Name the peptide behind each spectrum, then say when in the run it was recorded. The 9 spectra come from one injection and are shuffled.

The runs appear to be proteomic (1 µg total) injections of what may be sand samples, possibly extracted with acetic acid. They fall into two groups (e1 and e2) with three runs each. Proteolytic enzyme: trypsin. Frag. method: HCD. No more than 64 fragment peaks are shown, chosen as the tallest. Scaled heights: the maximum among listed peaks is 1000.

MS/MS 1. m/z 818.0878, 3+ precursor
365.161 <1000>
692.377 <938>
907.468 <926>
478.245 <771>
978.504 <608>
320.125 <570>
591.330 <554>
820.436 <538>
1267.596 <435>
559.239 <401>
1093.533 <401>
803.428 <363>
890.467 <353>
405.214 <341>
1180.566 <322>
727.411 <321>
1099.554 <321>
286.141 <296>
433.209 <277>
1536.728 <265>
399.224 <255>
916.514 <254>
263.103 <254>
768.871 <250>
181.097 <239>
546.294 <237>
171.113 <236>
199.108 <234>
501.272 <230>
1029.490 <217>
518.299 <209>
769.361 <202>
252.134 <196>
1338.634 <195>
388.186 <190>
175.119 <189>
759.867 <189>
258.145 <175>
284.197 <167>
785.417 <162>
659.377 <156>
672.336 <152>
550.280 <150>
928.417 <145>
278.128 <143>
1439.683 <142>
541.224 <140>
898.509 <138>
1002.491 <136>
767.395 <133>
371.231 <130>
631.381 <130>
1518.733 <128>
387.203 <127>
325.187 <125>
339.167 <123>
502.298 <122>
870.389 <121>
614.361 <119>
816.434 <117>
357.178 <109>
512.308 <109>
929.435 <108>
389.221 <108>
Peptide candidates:
  FDGLLLSGLPTASSDASQTLISCR, probability 99%
Assigned peaks:
171.113,internal GL
175.119,y(1)
181.097,internal PT-H2O
199.108,internal PT
258.145,internal LSG
263.103,b(2)
278.128,y(2)
284.197,internal GLL
286.141,internal DGL
320.125,b(3)
357.178,internal PTAS
365.161,y(3)
371.231,internal LLSG
388.186,internal ASQT
399.224,internal DGLL
405.214,a(4)
433.209,b(4)
478.245,y(4)
518.299,a(5)
546.294,b(5)
559.239,internal PTASSD
591.330,y(5)
631.381,a(6)
659.377,b(6)
692.377,y(6)
759.867,y(15)-H2O²⁺
768.871,y(15)²⁺
785.417,b(8)-H2O
803.428,b(8)
820.436,y(7)
898.509,b(9)-H2O
907.468,y(8)
916.514,b(9)
978.504,y(9)
1093.533,y(10)
1180.566,y(11)
1267.596,y(12)
1338.634,y(13)
1439.683,y(14)
1518.733,y(15)-H2O
1536.728,y(15)
Elution time: 76.5 minutes

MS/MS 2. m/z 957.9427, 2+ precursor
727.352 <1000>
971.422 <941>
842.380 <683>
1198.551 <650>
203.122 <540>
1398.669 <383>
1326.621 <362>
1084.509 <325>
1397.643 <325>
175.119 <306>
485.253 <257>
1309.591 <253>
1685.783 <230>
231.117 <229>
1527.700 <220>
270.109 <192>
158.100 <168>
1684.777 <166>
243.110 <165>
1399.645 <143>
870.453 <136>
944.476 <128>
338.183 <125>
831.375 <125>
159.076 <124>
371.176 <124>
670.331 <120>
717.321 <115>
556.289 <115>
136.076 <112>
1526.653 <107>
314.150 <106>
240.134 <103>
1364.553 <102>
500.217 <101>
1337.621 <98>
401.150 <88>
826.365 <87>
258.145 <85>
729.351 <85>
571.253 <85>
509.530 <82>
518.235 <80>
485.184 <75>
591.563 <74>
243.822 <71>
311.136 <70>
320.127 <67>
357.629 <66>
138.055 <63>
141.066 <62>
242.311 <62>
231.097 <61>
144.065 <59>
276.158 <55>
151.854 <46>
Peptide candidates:
  MVGTEAQNIEN(deam)GNAFYR, probability 99%
Assigned peaks:
136.076,immonium Y
141.066,internal GT-H2O
159.076,internal GT
175.119,y(1)
203.122,a(2)
231.097,internal TE
231.117,b(2)
240.134,internal VGT-H2O
243.110,internal QN
258.145,internal VGT
338.183,y(2)
371.176,b(4)-H2O
485.253,y(3)
500.217,b(5)-H2O
518.235,b(5)
556.289,y(4)
571.253,b(6)-H2O
670.331,y(5)
717.321,b(7)
727.352,y(6)
831.375,b(8)
842.380,y(7)
971.422,y(8)
1084.509,y(9)
1198.551,y(10)
1309.591,y(11)-NH3
1326.621,y(11)
1397.643,y(12)
1684.777,y(15)
1685.783,y(15) M+1
Elution time: 42.2 minutes

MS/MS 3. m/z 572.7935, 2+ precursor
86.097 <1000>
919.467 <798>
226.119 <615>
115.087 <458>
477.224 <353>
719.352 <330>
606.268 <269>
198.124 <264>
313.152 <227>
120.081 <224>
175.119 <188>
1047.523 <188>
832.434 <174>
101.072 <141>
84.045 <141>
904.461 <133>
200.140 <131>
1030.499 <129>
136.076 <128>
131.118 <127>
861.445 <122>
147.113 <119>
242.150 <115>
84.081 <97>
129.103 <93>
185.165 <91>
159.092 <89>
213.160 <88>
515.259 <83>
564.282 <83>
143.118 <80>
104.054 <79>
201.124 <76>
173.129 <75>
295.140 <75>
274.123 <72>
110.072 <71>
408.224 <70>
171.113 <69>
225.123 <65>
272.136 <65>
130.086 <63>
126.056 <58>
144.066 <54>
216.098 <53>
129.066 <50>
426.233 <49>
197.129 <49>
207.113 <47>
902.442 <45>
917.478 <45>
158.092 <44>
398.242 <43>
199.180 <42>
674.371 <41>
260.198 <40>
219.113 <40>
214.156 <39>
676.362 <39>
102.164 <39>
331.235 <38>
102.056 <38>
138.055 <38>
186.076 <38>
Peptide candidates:
  PQSLLEGMNR, probability 99%
Assigned peaks:
84.045,immonium E-H2O
86.097,immonium L/I
101.072,immonium Q
102.056,immonium E
104.054,immonium M
158.092,y(1)-NH3
173.129,internal SL-CO
175.119,y(1)
198.124,a(2)
201.124,internal SL
216.098,internal QS
226.119,b(2)
272.136,y(2)-NH3
295.140,b(3)-H2O
313.152,b(3)
398.242,a(4)
408.224,b(4)-H2O
426.233,b(4)
477.224,y(4)
515.259,y(9)-H2O²⁺
564.282,precursor-NH3²⁺
606.268,y(5)
719.352,y(6)
832.434,y(7)
902.442,y(8)-NH3
919.467,y(8)
1030.499,y(9)-NH3
1047.523,y(9)
Elution time: 33.8 minutes

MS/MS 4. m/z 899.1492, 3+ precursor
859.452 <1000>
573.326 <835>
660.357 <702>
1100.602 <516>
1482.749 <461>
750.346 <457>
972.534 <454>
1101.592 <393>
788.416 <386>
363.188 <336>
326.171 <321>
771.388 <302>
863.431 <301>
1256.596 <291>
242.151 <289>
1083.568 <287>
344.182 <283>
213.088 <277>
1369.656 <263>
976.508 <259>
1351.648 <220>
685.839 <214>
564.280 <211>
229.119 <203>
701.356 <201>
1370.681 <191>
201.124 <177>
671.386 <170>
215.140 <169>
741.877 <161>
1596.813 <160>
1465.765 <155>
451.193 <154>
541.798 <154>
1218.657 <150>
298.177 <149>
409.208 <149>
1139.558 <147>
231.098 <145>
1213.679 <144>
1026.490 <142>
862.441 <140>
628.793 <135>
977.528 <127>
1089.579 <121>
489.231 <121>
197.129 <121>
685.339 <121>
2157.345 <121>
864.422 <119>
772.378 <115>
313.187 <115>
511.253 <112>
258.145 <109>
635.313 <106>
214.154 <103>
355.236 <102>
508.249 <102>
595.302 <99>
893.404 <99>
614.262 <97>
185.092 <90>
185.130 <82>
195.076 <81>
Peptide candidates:
  ETLYPSEHIADLLIQLAQSPLSEK, probability 99%
Assigned peaks:
185.092,internal PS
185.130,internal IA
197.129,internal TL-H2O
201.124,internal LS
213.088,b(2)-H2O
214.154,internal IQ-CO
215.140,internal TL
229.119,internal DL
231.098,b(2)
242.151,internal IQ
258.145,y(2)-H2O
298.177,internal SPL
313.187,internal QLA
326.171,b(3)-H2O
344.182,b(3)
355.236,internal LIQ
363.188,y(3)
451.193,internal PSEH
489.231,b(4)-H2O
541.798,y(10)-H2O²⁺
564.280,internal PSEHI
573.326,y(5)
628.793,b(11)²⁺
635.313,internal PSEHIA
660.357,y(6)
685.339,b(12)²⁺
741.877,b(13)²⁺
771.388,y(7)-NH3
788.416,y(7)
859.452,y(8)
862.441,b(15)²⁺
972.534,y(9)
1083.568,y(10)-NH3
1100.602,y(10)
1213.679,y(11)
1351.648,b(12)-H2O
1369.656,b(12)
1482.749,b(13)
Elution time: 93.0 minutes

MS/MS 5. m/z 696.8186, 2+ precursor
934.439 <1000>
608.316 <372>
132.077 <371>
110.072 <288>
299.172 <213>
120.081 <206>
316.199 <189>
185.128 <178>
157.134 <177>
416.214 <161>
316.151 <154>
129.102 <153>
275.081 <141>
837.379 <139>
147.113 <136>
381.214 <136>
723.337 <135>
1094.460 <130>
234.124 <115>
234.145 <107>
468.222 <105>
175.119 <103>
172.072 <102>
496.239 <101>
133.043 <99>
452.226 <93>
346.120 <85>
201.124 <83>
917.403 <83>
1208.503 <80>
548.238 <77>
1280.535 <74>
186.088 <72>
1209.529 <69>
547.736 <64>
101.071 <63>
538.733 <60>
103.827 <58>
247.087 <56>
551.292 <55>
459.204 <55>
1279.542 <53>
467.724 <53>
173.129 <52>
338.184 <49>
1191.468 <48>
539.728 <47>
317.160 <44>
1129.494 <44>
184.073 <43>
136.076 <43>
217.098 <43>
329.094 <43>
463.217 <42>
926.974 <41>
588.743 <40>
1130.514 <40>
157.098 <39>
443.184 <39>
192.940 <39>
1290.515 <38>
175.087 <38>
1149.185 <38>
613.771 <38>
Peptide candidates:
  IANC(cam)PNDGVNYR, probability 99%
Assigned peaks:
129.102,internal GV-CO
133.043,immonium C(cam)
136.076,immonium Y
157.098,internal GV
157.134,a(2)
175.119,y(1)
185.128,b(2)
186.088,internal AN
247.087,internal NC(cam)-CO
275.081,internal NC(cam)
299.172,b(3)
338.184,y(2)
346.120,internal ANC(cam)
452.226,y(3)
459.204,b(4)
467.724,y(8)²⁺
538.733,y(9)-H2O²⁺
547.736,y(9)²⁺
548.238,y(9)²⁺ M+1
551.292,y(4)
608.316,y(5)
723.337,y(6)
837.379,y(7)
917.403,y(8)-NH3
934.439,y(8)
1094.460,y(9)
1191.468,y(10)-NH3
1208.503,y(10)
1279.542,y(11)
1280.535,y(11) M+1
Elution time: 19.3 minutes

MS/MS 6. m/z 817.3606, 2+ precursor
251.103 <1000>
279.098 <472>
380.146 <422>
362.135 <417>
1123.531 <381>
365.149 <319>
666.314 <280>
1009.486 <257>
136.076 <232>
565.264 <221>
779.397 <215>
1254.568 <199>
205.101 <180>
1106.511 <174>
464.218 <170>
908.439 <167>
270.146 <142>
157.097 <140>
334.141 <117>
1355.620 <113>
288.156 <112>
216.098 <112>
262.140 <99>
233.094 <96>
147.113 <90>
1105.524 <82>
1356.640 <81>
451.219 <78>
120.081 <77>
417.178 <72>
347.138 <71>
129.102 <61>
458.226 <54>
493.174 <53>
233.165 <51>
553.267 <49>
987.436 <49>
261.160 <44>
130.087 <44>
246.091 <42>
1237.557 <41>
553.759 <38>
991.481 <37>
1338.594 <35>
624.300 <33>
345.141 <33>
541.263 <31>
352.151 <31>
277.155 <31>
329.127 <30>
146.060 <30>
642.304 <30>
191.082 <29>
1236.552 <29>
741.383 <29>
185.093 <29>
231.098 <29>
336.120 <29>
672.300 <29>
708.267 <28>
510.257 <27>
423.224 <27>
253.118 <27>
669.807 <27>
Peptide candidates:
  DYTMNTELTTVCDK, probability 99%
Assigned peaks:
129.102,y(1)-H2O
130.087,y(1)-NH3
136.076,immonium Y
147.113,y(1)
205.101,internal TM-CO
216.098,internal NT
231.098,internal TE
233.094,internal TM
246.091,internal MN
251.103,a(2)
262.140,y(2)
279.098,b(2)
345.141,internal NTE
347.138,y(3)-H2O
352.151,a(3)
362.135,b(3)-H2O
365.149,y(3)
380.146,b(3)
458.226,internal NTEL
464.218,y(4)
493.174,b(4)-H2O
553.267,y(10)-H2O²⁺
553.759,y(10)-NH3²⁺
565.264,y(5)
666.314,y(6)
669.807,y(12)-NH3²⁺
708.267,b(6)-H2O
779.397,y(7)
908.439,y(8)
991.481,y(9)-H2O
1009.486,y(9)
1105.524,y(10)-H2O
1106.511,y(10)-NH3
1123.531,y(10)
1236.552,y(11)-H2O
1237.557,y(11)-H2O M+1
1254.568,y(11)
1338.594,y(12)-NH3
1355.620,y(12)
Elution time: 49.1 minutes

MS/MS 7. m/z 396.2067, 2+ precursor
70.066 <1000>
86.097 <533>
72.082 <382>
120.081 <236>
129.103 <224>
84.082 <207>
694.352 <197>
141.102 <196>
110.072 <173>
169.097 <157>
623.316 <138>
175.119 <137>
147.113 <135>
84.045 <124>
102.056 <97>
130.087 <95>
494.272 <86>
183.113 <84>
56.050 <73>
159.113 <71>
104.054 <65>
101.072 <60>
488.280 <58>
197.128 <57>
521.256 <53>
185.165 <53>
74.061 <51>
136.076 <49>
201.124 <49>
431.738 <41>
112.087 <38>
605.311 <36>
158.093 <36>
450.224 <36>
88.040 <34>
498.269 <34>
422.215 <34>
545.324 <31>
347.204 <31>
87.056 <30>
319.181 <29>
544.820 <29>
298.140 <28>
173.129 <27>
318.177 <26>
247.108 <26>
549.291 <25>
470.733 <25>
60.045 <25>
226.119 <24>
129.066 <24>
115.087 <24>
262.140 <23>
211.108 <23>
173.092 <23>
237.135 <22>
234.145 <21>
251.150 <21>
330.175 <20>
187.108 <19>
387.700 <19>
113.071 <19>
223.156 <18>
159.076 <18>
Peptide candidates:
  PAEFTAR, probability 95%
Assigned peaks:
70.066,immonium P
74.061,immonium T
84.045,immonium E-H2O
102.056,immonium E
112.087,immonium R-NH3
120.081,immonium F
141.102,a(2)
158.093,y(1)-NH3
169.097,b(2)
173.092,internal TA
175.119,y(1)
298.140,b(3)
330.175,y(3)-NH3
347.204,y(3)
494.272,y(4)
605.311,y(5)-H2O
623.316,y(5)
694.352,y(6)
Elution time: 11.3 minutes

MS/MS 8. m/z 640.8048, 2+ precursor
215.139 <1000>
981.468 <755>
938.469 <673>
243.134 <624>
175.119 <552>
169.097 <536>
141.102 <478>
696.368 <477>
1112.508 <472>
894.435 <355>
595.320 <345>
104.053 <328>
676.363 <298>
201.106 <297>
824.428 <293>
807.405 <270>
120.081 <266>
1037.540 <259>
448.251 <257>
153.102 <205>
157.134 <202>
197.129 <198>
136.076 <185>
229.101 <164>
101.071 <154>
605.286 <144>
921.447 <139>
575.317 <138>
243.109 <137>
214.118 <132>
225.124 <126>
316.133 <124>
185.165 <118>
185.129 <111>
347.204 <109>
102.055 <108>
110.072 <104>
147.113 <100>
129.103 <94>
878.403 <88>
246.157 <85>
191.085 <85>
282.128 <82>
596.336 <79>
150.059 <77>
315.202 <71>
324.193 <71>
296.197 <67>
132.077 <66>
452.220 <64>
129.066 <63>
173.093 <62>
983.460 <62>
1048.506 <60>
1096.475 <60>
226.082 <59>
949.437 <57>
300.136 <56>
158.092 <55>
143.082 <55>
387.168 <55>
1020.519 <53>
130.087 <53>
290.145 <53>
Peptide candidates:
  APMSSMTTAIDR, probability 99%
Assigned peaks:
104.053,immonium M
141.102,a(2)
158.092,y(1)-NH3
169.097,b(2)
175.119,y(1)
282.128,b(3)-H2O
290.145,y(2)
300.136,b(3)
316.133,internal PMS
387.168,b(4)
575.317,y(5)
605.286,y(11)²⁺
676.363,y(6)
807.405,y(7)
894.435,y(8)
981.468,y(9)
1112.508,y(10)
Elution time: 31.4 minutes

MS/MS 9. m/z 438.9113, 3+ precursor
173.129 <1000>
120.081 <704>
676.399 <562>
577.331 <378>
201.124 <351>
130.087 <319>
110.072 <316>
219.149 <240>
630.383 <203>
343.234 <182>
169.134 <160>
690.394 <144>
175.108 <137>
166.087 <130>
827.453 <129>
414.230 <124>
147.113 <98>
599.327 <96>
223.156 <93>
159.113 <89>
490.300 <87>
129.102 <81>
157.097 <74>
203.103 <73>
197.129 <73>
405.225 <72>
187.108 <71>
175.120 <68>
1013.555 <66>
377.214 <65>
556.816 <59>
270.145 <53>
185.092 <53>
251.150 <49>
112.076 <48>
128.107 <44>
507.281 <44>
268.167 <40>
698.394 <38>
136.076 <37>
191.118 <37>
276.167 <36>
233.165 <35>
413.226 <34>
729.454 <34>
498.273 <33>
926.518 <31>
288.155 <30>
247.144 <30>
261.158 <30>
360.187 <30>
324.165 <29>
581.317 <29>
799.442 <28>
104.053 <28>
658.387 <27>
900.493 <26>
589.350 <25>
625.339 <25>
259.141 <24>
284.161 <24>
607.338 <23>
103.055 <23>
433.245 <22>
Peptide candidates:
  TTVSVHTRPVAF, probability 99%
Assigned peaks:
110.072,immonium H
120.081,immonium F
166.087,y(1)
175.108,a(2)
185.092,b(2)-H2O
203.103,b(2)
268.167,internal PVA
270.145,internal TVS-H2O
284.161,b(3)-H2O
288.155,internal TVS
324.165,internal SVH
405.225,y(7)-H2O²⁺
414.230,y(7)²⁺
433.245,y(4)
498.273,y(9)-H2O²⁺
507.281,y(9)²⁺
556.816,y(10)²⁺
589.350,y(5)
607.338,y(11)²⁺
690.394,y(6)
827.453,y(7)
926.518,y(8)
1013.555,y(9)
Elution time: 29.6 minutes